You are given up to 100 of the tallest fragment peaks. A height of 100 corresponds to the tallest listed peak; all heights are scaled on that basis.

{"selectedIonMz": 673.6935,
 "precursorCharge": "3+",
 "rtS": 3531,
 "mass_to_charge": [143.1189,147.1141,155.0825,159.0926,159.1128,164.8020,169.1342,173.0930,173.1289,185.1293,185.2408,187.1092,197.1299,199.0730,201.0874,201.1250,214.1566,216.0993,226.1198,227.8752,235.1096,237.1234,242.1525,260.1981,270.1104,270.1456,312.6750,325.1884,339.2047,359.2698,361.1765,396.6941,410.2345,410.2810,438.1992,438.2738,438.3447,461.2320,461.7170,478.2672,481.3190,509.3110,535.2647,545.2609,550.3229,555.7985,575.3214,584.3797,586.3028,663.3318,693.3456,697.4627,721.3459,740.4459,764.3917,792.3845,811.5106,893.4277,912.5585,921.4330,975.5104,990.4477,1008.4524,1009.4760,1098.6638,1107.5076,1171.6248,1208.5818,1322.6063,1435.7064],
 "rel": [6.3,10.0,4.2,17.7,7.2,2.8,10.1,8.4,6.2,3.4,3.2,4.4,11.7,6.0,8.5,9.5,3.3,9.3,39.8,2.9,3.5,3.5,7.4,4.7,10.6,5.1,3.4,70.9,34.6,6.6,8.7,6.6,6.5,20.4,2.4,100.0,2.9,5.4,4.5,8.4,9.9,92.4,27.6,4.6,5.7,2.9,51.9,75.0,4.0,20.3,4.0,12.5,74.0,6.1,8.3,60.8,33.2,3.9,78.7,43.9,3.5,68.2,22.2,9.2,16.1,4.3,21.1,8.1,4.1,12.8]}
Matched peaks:
147.11  y1
260.20  y2
359.27  y3
584.38  y5
697.46  y6
811.51  y7
912.56  y8
1098.66  y10
535.26  b4
721.35  b5
361.18  b5++
792.38  b6
396.69  b6++
921.43  b7
1008.45  b8
1107.51  b9
1208.58  b10
1322.61  b11
1435.71  b12
990.45  b8-H2O
545.26  b9-H2O++
764.39  a6
893.43  a7
159.11  int. SV-CO
173.09  int. AE-CO
173.13  int. VT-CO
187.11  int. SV
201.09  int. AE
201.13  int. VT
216.10  int. TN
226.12  int. PQ
325.19  int. NLP
339.20  int. LPQ
438.27  int. LPQV
159.09  imm(W)
Rank 1: [Carbamidomethyl]-RYSAWAESVTNLPQVIK (weak, 55%)
Measured neutral mass: 2018.059 Da

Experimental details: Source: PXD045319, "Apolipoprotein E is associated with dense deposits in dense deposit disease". Organism of origin: Homo sapiens. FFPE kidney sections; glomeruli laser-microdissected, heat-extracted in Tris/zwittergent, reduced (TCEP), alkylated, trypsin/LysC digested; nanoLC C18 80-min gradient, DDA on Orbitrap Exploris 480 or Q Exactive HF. Sample details: material: laser-microdissected glomeruli (FFPE kidney biopsy); clinical group: dense deposit disease. The digesting enzyme was trypsin.